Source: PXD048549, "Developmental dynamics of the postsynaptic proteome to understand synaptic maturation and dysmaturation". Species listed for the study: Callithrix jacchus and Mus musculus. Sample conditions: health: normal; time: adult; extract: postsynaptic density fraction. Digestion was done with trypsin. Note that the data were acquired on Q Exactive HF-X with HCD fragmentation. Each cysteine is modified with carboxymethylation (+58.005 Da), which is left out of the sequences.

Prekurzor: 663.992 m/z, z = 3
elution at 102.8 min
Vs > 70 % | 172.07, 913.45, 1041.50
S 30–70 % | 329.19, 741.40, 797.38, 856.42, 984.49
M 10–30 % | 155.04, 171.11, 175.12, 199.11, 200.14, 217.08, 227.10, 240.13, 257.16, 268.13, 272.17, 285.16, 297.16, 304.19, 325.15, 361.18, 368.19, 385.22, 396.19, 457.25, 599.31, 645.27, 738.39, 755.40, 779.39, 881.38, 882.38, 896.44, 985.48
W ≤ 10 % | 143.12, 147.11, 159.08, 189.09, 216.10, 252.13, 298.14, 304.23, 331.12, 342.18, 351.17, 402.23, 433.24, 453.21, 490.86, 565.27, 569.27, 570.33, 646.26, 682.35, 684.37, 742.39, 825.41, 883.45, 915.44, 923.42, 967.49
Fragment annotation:
- 147.11: y1+
- 200.14: y2-H2O+
- 361.18: y7-NH3++
- 433.24: y4+
- 569.27: b5+
- 682.35: b6+
- 738.39: y7+
- 797.38: b7+
- 825.41: y8+
- 967.49: y10+
Proposed sequence: REPADLDPEAASPAHSQAK (90%)
Chemical formula: C83H132N26O31; Explained intensity: 13%; Bond coverage: 8 of 18; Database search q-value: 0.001; Protein: Unconventional myosin-XVIIIa (MYO18A, F6RFW6); Location: 329-347; Order taken from the database: R1-D5, P8-E9, P13-H15, S16-A18